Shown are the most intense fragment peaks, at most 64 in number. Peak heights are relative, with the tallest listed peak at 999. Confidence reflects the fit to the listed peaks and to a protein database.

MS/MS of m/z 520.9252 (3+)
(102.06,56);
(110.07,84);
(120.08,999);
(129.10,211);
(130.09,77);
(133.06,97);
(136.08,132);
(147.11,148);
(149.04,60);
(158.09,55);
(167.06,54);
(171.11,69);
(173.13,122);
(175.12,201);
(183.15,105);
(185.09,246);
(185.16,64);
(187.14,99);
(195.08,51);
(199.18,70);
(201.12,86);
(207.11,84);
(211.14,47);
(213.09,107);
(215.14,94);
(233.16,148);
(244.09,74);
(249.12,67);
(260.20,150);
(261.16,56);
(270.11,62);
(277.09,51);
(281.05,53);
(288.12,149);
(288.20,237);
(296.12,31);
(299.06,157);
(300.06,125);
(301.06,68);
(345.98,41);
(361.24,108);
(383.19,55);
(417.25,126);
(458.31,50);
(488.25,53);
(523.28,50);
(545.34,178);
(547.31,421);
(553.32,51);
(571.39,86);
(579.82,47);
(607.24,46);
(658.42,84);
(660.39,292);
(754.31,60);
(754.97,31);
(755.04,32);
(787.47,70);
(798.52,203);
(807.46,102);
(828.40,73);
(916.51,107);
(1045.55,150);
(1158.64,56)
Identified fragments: 102.06 is imm E | 120.08 is imm F | 129.10 is y1-H2O | 130.09 is y1-NH3 | 147.11 is y1 | 260.20 is y2 | 270.11 is int(GET-H2O) | 288.12 is int(GET) | 361.24 is y3 | 547.31 is y5 | 607.24 is b5 | 660.39 is y6 | 754.31 is b6 | 807.46 is y7
Suggested sequence: DKM[Oxidation]ESFFLGETLK
Conf.: near certain, 99%
Molecular formula: C70H109N15O23S; Monoisotopic mass: 1559.7541 Da; Error: -0.2 ppm; Backbone bonds with an ion: 7 of 12; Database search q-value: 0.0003; Observed mass: 1559.754 Da
Apparently also in the isolation window: DPTSLEEEIKEIR, charge 3, m/z 520.27; its peaks: 175.12 is y1 | 213.09 is b2 | 288.20 is y2 | 417.25 is y3 | 545.34 is y4 | 658.42 is y5 | 787.47 is y6 | 916.51 is y7 | 1045.55 is y8 | 1158.64 is y9

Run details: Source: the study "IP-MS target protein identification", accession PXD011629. Conditions of this sample: material: SDS-PAGE gel band of immunoprecipitate; treatment: immunoprecipitation with monoclonal antibody; extract: antibody pull-down, in-gel digest. Digestion: trypsin. Spectra were acquired by HCD fragmentation.